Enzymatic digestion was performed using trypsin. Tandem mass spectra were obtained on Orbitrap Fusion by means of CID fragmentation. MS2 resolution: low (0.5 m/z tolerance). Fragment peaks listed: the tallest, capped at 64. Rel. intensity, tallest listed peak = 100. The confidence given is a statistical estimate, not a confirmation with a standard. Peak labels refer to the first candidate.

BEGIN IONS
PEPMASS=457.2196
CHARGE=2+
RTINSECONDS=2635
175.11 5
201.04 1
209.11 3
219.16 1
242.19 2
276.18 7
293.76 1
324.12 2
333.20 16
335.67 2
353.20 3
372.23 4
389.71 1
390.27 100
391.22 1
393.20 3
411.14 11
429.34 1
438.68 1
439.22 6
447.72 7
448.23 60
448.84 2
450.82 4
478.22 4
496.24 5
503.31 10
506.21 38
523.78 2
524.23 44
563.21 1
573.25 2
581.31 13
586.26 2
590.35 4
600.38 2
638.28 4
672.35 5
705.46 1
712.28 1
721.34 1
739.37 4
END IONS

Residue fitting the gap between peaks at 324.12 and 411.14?
The gap equals 87.02 and corresponds to serine (S), which has a residue mass of 87.03.

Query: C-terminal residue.
R (arginine).

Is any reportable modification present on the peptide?
Yes. Mods: cyclisation to pyroglutamate on the N-terminus.

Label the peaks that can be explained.
  175.11 y1
  276.18 y2
  333.20 y3
  390.27 y4
  503.31 y5
  590.35 y6
  353.20 y7++
  209.11 b2
  324.12 b3
  411.14 b4
  524.23 b5
  581.31 b6
  638.28 b7
  739.37 b8
  372.23 y4-H2O
  506.21 b5-H2O
  496.24 a5
  448.23 prec-H2O++
  391.22 y4 M+1

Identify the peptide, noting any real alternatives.
* (pyro)-QPDSLGGTR (prob. 99%)

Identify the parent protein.
Uncharacterized protein (AB1Y20_018466, A0AB34JNF3), residues 103 to 111.

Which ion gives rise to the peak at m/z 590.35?
m/z 590.35 corresponds to y6, i.e. the last 6 residues (SLGGTR), charge 1+.

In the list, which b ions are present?
b2, b3, b4, b5, b6, b7 and b8.

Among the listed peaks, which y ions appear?
y1, y2, y3, y4, y5, y6 and y7.